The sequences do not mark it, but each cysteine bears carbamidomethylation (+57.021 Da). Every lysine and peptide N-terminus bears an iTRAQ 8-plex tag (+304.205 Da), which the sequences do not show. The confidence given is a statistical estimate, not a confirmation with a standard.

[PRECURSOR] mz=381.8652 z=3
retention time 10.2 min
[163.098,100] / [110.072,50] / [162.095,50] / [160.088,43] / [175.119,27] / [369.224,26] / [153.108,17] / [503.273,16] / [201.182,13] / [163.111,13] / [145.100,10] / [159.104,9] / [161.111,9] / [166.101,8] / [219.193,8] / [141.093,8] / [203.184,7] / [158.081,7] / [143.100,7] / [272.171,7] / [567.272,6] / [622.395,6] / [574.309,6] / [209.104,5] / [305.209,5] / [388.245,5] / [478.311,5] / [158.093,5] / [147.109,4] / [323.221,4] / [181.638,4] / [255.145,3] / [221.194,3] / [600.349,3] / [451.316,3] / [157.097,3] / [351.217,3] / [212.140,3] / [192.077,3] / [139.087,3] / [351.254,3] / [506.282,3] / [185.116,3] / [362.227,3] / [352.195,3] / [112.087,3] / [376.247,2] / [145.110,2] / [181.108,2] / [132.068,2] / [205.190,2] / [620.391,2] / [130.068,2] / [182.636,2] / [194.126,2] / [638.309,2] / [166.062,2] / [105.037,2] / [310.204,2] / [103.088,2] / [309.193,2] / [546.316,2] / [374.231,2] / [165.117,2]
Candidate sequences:
#1 M[Oxidation]DAHPPR: 99%
Calculated monoisotopic mass: 1142.5809 Da
Precursor mass error: -6.3 ppm
Intensity explained: 28%
Neutral mass: 1142.574 Da
Order taken from the database: M1-D2
Peak annotations: immonium H = 110.072 | y_1+ = 175.119 | y_3+ = 369.224 | b_2-CH4SO+ = 503.273 | y_2+ = 272.171 | b_2+ = 567.272 | b_3-CH4SO+ = 574.309 | y_1-NH3+ = 158.093 | y_2-NH3+ = 255.145 | y_4+ = 506.282 | y_3++ = 185.116 | y_3-NH3+ = 352.195 | immonium R-NH3 = 112.087 | b_3+ = 638.309

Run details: Taxon: Homo sapiens. Sample details: material: uterosacral ligament connective tissue. The digesting enzyme was trypsin. Acquisition instrument: Q Exactive.